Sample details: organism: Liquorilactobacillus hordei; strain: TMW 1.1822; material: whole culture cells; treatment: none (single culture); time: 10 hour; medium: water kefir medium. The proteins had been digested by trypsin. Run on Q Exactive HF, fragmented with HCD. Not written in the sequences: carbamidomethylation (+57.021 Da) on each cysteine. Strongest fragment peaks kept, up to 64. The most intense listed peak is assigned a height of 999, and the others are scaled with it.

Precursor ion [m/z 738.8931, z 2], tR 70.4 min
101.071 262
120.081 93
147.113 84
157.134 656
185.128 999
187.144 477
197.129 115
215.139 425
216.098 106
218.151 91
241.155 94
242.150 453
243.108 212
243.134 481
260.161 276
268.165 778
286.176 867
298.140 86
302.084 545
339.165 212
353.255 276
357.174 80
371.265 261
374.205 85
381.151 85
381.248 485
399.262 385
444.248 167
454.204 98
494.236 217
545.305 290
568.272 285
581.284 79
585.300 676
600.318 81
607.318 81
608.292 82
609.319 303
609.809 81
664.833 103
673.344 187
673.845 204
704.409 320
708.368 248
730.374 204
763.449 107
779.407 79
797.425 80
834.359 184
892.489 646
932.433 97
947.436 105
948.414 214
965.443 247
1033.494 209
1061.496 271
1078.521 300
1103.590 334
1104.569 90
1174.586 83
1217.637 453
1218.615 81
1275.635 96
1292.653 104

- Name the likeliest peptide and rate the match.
  IATILNHEPNNQL
Posterior probability: 99%

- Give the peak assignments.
  imm Q (101.071); a2 (157.134); b2 (185.128); TI-28 internal (187.144); TI-18 internal (197.129); TI internal (215.139); y2-18 (242.150); NQ internal (243.108); y2-17 (243.134); y2 (260.161); b3-18 (268.165); b3 (286.176); y3-17 (357.174); a4 (371.265); y3 (374.205); NHE internal (381.151); b4-18 (381.248); b4 (399.262); PNNQ internal (454.204); LNHE internal (494.236); y5-17 (568.272); y5 (585.300); b11-18^2 (600.318); b11^2 (609.319); b12-17^2 (664.833); b12^2 (673.344); y12-17^2 (673.845); p-17^2 (730.374); b7 (763.449); b8 (892.489); y8-18 (947.436); y8-17 (948.414); y8 (965.443); y9-17 (1061.496); y9 (1078.521); b10 (1103.590); y10-17 (1174.586); b11 (1217.637); y11-17 (1275.635); y11 (1292.653)

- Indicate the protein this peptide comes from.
  Uncharacterized protein (BSQ50_12150, A0A3Q8CVT1, Liquorilactobacillus nagelii), residues 58 to 70.

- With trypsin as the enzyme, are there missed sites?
  None present.

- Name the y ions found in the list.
  y2, y3, y5, y8, y9 and y11.

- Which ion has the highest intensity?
  Ion: b2. m/z: 185.128. Corresponds to the first 2 residues (IA), charge 1+.